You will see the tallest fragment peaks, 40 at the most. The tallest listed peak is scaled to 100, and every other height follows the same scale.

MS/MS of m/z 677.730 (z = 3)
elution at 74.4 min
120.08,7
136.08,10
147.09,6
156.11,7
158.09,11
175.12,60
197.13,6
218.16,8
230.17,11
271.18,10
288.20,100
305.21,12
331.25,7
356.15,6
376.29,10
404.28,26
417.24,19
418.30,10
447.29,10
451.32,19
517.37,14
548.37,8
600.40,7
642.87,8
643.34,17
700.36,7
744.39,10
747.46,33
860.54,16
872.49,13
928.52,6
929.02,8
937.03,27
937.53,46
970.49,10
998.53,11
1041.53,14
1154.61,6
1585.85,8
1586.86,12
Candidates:
  (tmtpro)-VLTEIIASRTPEELR (almost certain)
Modified residues: a TMTpro tag on the N-terminus
Theoretical neutral mass: 2030.1696 Da
Intensity explained: 63%
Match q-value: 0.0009
Source protein: Annexin A5 (Anxa5, P14668)
Precursor neutral mass: 2030.168 Da
Residues the ladder does not order: T3-E4, I6-R9, P11-E12
Assigned peaks: y1-NH3 158.09; y1 175.12; y2-NH3 271.18; y2 288.20; intact tag 305.21; int(PEE) 356.15; a1 376.29; b1 404.28; y3 417.24; b2 517.37; b3-H2O 600.40; y11 2+ 642.87; y5 643.34; y6 744.39; b4 747.46; b5 860.54; b13 2+ 872.49; y8-NH3 970.49; y9-NH3 1041.53; y10-NH3 1154.61

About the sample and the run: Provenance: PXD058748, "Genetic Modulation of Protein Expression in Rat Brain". This sample is of Rattus norvegicus origin. Recorded for this sample: material: whole brain. Proteins were proteolysed with trypsin. Setup: Orbitrap Fusion, HCD.